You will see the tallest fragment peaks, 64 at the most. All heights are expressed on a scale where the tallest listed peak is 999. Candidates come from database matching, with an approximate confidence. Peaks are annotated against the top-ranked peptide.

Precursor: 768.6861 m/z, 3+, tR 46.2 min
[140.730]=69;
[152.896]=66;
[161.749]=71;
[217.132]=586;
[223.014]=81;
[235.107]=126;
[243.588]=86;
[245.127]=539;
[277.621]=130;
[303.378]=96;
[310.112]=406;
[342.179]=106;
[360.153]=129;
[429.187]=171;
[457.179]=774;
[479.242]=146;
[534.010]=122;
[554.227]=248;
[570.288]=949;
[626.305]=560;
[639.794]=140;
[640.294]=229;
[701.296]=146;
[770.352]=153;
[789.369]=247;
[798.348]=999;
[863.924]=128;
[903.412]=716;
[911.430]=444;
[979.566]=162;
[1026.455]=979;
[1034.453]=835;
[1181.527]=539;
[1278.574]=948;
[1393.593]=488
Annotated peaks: 479.242 is y5 | 626.305 is y6 | 789.369 is y7 | 903.412 is y8 | 1034.453 is y9 | 1181.527 is y10 | 1278.574 is y11 | 639.794 is y11++ | 1393.593 is y12 | 310.112 is b3 | 457.179 is b4 | 554.227 is b5 | 277.621 is b5++ | 798.348 is b7 | 911.430 is b8 | 1026.455 is b9 | 429.187 is a4 | 770.352 is a7 | 217.132 is internal FP-CO | 235.107 is internal FS | 245.127 is internal FP | 342.179 is internal FPP | 360.153 is internal DPF | 570.288 is internal PPFID
Top candidate: DHGFPPFIDPFMNYFSSTGK, 0.99
Modifications: none | Chemical formula: C109H146N24O30S | Calculated monoisotopic mass: 2303.0357 Da | Bond coverage: 12 of 19 | Precursor neutral mass: 2303.036 Da | Order taken from the database: D1-G3, P6-F7, S16-K20

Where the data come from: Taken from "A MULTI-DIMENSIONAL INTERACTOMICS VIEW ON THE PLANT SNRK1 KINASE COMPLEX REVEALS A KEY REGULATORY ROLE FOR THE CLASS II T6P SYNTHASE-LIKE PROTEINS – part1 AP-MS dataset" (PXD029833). Material from Arabidopsis thaliana was analysed. Digestion was done with trypsin.